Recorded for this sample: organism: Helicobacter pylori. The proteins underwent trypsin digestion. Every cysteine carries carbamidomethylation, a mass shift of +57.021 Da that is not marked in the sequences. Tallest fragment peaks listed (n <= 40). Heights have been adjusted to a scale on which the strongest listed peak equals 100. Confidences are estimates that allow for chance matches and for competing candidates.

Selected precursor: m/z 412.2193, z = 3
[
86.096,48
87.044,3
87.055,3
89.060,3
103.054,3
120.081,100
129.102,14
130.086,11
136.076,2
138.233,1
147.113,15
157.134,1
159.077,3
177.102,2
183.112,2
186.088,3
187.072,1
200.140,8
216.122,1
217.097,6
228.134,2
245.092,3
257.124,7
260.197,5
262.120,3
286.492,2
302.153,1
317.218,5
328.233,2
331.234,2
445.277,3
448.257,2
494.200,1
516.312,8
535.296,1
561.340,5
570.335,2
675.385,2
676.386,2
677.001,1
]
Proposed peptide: NLDATGFANALK, probability 99%
Modifications: none
Molecular formula: C54H87N15O18
Bonds covered: 6 of 11
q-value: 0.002
Observed mass: 1233.636 Da
Order not shown by the fragments: N1-L2, D3-F7
Fragment matches:
[
86.096,48 [imm(L/I)]
87.044,3 [?]
87.055,3 [a1]
89.060,3 [?]
103.054,3 [?]
120.081,100 [imm(F)]
129.102,14 [y1-H2O]
130.086,11 [y1-NH3]
136.076,2 [?]
138.233,1 [?]
147.113,15 [y1]
157.134,1 [?]
159.077,3 [TG internal]
177.102,2 [?]
183.112,2 [?]
186.088,3 [AN internal]
187.072,1 [DA internal]
200.140,8 [a2]
216.122,1 [?]
217.097,6 [?]
228.134,2 [b2]
245.092,3 [?]
257.124,7 [ANA internal]
260.197,5 [y2]
262.120,3 [?]
286.492,2 [?]
302.153,1 [?]
317.218,5 [?]
328.233,2 [?]
331.234,2 [y3]
445.277,3 [y4]
448.257,2 [?]
494.200,1 [?]
516.312,8 [y5]
535.296,1 [?]
561.340,5 [?]
570.335,2 [?]
675.385,2 [?]
676.386,2 [?]
677.001,1 [?]
]